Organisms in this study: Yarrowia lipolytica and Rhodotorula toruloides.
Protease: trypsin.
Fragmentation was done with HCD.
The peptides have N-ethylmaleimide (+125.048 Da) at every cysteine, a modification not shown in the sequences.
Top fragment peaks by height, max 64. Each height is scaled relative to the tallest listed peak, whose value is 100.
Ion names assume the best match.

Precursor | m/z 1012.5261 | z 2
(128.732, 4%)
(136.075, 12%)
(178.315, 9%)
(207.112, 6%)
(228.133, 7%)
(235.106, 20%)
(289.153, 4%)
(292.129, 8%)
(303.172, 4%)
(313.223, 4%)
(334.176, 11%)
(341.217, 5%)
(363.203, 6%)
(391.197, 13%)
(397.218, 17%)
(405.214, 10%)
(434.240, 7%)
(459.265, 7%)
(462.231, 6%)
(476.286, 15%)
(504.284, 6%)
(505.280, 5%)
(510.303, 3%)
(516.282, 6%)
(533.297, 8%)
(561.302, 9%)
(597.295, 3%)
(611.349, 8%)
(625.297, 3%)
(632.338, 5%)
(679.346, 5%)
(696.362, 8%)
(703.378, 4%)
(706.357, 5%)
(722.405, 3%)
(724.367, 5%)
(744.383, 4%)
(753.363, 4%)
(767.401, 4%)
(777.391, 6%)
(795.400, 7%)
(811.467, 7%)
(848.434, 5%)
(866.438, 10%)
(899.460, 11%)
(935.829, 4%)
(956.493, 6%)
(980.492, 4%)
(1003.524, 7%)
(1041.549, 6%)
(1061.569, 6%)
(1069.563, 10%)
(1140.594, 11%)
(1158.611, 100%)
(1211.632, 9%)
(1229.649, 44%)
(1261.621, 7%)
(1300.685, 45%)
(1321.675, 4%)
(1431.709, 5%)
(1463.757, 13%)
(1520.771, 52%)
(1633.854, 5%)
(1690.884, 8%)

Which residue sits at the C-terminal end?
A (alanine).

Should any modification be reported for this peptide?
The answer is no.

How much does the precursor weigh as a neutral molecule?
2023.038 Da, from (m/z − 1.00728) × 2.

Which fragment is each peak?
397.218 → y4
510.303 → y5
611.349 → y6
811.467 → y8
1061.569 → y10
1158.611 → y11
1229.649 → y12
1300.685 → y13
1463.757 → y14
1520.771 → y15
1633.854 → y16
1690.884 → y17
235.106 → b2
334.176 → b3
391.197 → b4
504.284 → b5
561.302 → b6
724.367 → b7
795.400 → b8
866.438 → b9
1140.594 → y11-H2O
1211.632 → y12-H2O
706.357 → b7-H2O
777.391 → b8-H2O
848.434 → b9-H2O
207.112 → a2
363.203 → a4
476.286 → a5
1003.524 → precursor-H2O++
228.133 → int(AVG)
292.129 → int(GYA)
341.217 → int(AVGL)
405.214 → int(LGYA)
136.075 → Y immonium

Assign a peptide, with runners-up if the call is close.
YAVGLGYAAPSYTVTLHGLA
Match probability: 99%

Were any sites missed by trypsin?
No.

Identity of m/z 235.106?
It is b2 at m/z 235.106: the first 2 residues (YA), charge 1+.

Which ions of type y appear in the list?
y4, y5, y6, y8, y10, y11, y12, y13, y14, y15, y16 and y17.

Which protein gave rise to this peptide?
Voltage-dependent ion-selective channel (Rt10032_c13g4990, A0A511KKS7, Rhodotorula toruloides), residues 181 to 200 (other genes whose proteins hold it: 2).